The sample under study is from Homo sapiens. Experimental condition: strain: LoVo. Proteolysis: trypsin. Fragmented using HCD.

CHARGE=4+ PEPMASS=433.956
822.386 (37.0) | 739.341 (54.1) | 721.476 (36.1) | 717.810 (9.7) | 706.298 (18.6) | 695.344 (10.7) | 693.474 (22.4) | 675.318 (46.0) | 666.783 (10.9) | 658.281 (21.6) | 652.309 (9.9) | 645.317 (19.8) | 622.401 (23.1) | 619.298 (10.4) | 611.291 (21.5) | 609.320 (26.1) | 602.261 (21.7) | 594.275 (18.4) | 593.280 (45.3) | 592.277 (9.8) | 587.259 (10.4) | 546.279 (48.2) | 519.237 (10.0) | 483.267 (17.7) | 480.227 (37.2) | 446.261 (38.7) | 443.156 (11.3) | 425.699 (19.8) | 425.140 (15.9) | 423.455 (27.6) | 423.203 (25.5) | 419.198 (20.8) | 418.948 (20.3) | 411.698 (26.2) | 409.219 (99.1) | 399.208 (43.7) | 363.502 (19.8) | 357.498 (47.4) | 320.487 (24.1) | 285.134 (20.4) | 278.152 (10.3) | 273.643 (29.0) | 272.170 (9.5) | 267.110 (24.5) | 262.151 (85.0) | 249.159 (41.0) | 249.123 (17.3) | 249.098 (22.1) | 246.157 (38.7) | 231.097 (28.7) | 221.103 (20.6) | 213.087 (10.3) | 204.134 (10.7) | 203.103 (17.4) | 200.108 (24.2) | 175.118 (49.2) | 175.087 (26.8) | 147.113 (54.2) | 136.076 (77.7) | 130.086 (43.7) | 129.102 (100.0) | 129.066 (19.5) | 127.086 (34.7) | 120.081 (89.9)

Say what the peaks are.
[(175.12, "y1"), (262.15, "y2"), (399.21, "y3"), (200.11, "y3++"), (546.28, "y4"), (273.64, "y4++"), (675.32, "y5"), (822.39, "y6"), (411.70, "y6++"), (480.23, "y7++"), (320.49, "y7+++"), (363.50, "y8+++"), (602.26, "y9++"), (666.78, "y10++"), (645.32, "b5"), (594.28, "b9++"), (120.08, "immonium F")]

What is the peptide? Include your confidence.
1. [Carbamyl]-KKTEDEHFEFHSR, secure, 99%

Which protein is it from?
Targeting protein for Xklp2 (TPX2, Q9ULW0), residues 448 to 460.

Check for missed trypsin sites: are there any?
Missed sites: 2, after K1 and K2.

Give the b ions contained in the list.
b5 and b9.